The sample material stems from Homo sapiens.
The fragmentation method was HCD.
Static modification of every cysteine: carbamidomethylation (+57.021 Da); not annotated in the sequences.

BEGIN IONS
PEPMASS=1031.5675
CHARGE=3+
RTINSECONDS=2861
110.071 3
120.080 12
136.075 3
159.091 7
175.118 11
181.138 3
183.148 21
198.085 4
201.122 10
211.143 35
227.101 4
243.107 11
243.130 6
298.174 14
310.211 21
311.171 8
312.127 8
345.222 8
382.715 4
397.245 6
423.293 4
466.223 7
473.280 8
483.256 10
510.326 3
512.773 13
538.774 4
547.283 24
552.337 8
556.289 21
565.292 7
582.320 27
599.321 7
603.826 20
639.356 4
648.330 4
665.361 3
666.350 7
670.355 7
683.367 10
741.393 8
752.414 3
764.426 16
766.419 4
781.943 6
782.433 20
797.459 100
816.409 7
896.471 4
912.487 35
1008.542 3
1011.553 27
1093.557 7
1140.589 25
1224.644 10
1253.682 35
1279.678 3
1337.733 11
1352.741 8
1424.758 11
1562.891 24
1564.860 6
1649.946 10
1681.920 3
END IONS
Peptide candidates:
1. [Acetyl]-M[Oxidation]GGITAVTVNQSLLSPLVLEVDPNIQAVR [good]
Error: +7.1 ppm; Bonds covered: 10 of 28; Source protein: Keratin, type II cytoskeletal 8 (KRT8, P05787); Residues: 60-88; Neutral mass: 3091.681 Da
Fragment assignments: {"175.118": "y1", "298.174": "LSP internal", "310.211": "PLV internal", "345.222": "y3", "397.245": "SPLV internal", "423.293": "PLVL internal", "473.280": "y4", "552.337": "PLVLE internal", "683.367": "y6-NH3", "781.943": "y14++", "797.459": "y7", "912.487": "y8", "1011.553": "y9", "1140.589": "y10", "1253.682": "y11", "1352.741": "y12", "1562.891": "y14"}